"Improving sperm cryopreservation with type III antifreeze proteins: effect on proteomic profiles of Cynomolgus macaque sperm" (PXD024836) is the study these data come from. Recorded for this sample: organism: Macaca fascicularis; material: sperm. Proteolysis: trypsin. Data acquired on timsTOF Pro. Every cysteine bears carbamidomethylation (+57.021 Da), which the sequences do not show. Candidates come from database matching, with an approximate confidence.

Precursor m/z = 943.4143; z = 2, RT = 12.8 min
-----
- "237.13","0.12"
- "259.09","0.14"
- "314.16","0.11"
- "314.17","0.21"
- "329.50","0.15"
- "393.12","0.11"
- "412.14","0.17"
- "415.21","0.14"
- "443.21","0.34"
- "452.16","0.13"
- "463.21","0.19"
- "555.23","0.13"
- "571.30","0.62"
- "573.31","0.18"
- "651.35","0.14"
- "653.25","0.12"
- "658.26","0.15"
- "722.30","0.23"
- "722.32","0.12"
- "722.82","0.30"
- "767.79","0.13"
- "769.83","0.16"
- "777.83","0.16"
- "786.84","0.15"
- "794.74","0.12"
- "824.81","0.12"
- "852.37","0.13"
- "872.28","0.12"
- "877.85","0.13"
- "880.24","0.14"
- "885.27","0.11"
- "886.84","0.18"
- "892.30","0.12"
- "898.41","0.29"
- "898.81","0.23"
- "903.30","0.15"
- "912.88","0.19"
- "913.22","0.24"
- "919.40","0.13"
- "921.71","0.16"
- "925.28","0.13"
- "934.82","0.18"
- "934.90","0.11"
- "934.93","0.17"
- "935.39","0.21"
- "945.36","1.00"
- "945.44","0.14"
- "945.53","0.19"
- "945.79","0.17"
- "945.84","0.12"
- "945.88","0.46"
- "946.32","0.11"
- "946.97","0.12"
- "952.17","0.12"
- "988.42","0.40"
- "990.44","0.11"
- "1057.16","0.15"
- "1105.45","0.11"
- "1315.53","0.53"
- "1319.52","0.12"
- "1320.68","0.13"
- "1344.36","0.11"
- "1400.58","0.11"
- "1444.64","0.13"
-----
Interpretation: ALEEKPDDAQYYCQR - highly likely, 90%
Modified residues: only the fixed ones; Molecular formula: C80H120N22O29S; Matched intensity: 29%; Cleavages seen: 5 of 14; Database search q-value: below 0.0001; Neutral mass: 1884.814 Da; Order not fixed by the main ion series: A1-E3, P6-D8, A9-Y12, C13-R15
Annotation:
  314.17 b3
  443.21 b4
  452.16 internal YCQ
  463.21 y3
  571.30 b5
  651.35 b6-NH3
  658.26 y10²⁺
  722.32 y11²⁺
  777.83 y12-H2O²⁺
  786.84 y12²⁺
  898.41 b8
  934.90 precursor-NH3²⁺
  988.42 y7
  1315.53 y10